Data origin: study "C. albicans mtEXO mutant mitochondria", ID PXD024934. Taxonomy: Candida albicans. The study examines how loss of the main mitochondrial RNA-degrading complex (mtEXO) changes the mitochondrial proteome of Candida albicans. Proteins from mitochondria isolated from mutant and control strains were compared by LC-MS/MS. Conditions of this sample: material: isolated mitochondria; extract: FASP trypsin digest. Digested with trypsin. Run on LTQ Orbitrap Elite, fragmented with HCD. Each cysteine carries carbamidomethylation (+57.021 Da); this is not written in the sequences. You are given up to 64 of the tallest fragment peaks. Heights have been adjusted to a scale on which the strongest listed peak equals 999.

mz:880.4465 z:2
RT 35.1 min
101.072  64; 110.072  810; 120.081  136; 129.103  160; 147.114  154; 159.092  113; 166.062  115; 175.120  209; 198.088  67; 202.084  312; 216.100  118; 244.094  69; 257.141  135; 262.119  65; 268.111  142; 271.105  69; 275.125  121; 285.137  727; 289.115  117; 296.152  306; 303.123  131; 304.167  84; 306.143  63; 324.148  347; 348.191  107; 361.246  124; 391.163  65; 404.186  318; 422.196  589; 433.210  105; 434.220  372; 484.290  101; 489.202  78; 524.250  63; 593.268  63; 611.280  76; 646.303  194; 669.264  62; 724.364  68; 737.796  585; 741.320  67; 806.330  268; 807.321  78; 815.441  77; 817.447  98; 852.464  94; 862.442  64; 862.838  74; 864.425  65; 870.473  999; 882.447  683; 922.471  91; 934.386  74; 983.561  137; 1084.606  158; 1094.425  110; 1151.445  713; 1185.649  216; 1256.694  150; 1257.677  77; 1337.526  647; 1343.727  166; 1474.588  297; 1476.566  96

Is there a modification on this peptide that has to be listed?
Modifications to report: none.

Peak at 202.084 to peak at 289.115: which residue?
The interval measures 87.031 and matches serine (S), residue mass 87.032.

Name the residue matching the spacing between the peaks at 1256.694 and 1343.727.
The residue mass of serine (S) is 87.032, which matches the gap of 87.033.

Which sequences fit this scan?
SNSQSATTIPTSTHSIK [99%]

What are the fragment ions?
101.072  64 imm(Q); 110.072  810 imm(H); 120.081  136 unknown; 129.103  160 y1-18; 147.114  154 y1; 159.092  113 unknown; 166.062  115 unknown; 175.120  209 unknown; 198.088  67 unknown; 202.084  312 b2; 216.100  118 unknown; 244.094  69 unknown; 257.141  135 unknown; 262.119  65 unknown; 268.111  142 unknown; 271.105  69 b3-18; 275.125  121 unknown; 285.137  727 unknown; 289.115  117 b3; 296.152  306 unknown; 303.123  131 unknown; 304.167  84 unknown; 306.143  63 unknown; 324.148  347 unknown; 348.191  107 unknown; 361.246  124 unknown; 391.163  65 unknown; 404.186  318 unknown; 422.196  589 unknown; 433.210  105 unknown; 434.220  372 unknown; 484.290  101 y4; 489.202  78 unknown; 524.250  63 internal PTSTH; 593.268  63 unknown; 611.280  76 internal PTSTHS; 646.303  194 unknown; 669.264  62 unknown; 724.364  68 unknown; 737.796  585 unknown; 741.320  67 unknown; 806.330  268 unknown; 807.321  78 unknown; 815.441  77 unknown; 817.447  98 unknown; 852.464  94 y8-18; 862.442  64 unknown; 862.838  74 unknown; 864.425  65 unknown; 870.473  999 y8; 882.447  683 unknown; 922.471  91 unknown; 934.386  74 unknown; 983.561  137 y9; 1084.606  158 y10; 1094.425  110 unknown; 1151.445  713 unknown; 1185.649  216 y11; 1256.694  150 y12; 1257.677  77 unknown; 1337.526  647 unknown; 1343.727  166 y13; 1474.588  297 unknown; 1476.566  96 unknown